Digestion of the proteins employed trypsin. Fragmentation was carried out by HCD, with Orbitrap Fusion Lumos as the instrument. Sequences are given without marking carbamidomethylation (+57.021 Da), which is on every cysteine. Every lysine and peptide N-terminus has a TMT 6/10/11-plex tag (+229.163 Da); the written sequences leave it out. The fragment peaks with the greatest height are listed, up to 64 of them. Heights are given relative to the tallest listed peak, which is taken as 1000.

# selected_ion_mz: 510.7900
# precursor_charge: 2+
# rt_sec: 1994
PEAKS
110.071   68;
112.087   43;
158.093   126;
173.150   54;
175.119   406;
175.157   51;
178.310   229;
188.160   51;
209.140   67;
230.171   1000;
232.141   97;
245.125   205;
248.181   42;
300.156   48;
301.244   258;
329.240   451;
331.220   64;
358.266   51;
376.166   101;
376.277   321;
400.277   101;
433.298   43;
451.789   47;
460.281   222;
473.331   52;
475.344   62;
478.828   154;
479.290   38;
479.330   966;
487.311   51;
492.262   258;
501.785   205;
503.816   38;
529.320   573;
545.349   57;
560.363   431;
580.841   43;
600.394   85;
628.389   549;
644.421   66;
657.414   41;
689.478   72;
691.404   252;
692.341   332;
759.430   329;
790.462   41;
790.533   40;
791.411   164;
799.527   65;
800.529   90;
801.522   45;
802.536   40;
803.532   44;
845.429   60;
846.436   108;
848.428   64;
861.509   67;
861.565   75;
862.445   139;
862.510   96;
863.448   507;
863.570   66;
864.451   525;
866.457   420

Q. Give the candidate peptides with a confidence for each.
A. VAEVMSR
Estimated confidence: 0.98
Competing matches: none in contention

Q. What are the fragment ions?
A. Imm-R-NH3 112.087, y1-NH3+ 158.093, y1+ 175.119, whole tag 230.171, y2-NH3+ 245.125, AEV internal 300.156, a1+ 301.244, b1+ 329.240, y3-NH3+ 376.166, b2+ 400.277, y4+ 492.262, precursor-H2O++ 501.785, b3+ 529.320, a4+ 600.394, b4+ 628.389, y6+ 692.341, b5+ 759.430

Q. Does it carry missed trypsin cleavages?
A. None were missed.

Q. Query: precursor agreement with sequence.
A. The expected m/z is 510.7891, making the error +1.8 ppm.